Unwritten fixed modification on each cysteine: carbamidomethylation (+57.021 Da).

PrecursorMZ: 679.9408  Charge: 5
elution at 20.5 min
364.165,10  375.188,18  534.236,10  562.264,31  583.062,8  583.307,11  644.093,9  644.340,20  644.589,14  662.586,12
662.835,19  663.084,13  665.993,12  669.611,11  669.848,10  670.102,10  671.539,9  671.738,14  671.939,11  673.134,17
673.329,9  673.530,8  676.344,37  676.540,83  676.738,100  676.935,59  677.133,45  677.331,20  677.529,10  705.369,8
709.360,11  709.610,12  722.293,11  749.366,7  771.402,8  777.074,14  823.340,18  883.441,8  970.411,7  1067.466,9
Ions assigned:
ion	m/z
y_3	364.165
y_5	562.264
y_6	722.293
y_7	823.340
y_8	970.411
y_9	1067.466
y_9++	534.236
b_6	749.366
b_6++	375.188
b_19+++	777.074
prec-H2O^5	676.344
prec-NH3^5	676.540
prec-NH3^5 isotope	676.738
prec-NH3^5 2nd isotope	676.935
prec-NH3^5 3rd isotope	677.133
Ranking:
1) SFSRRDHLVRHQRTHTGEKPFTCPTCGK - very likely, 90%
Mods: only the fixed ones; Elemental formula: C143H227N51O42S2; Monoisotopic mass: 3394.6636 Da; Precursor error: +1.2 ppm; Protein match: Zinc finger protein 202 (ZNF202, O95125); Organism: Homo sapiens; Order taken from the database: S1-D6, H7-K19, P24-T25, C26-K28

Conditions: The specimen is from Homo sapiens. Conditions of this sample: strain: U2OS; treatment: hydroxyurea; time: 24 h; extract: His10-SUMO-2 conjugate purification (denaturing). The sample was digested using trypsin. Fragmentation | HCD.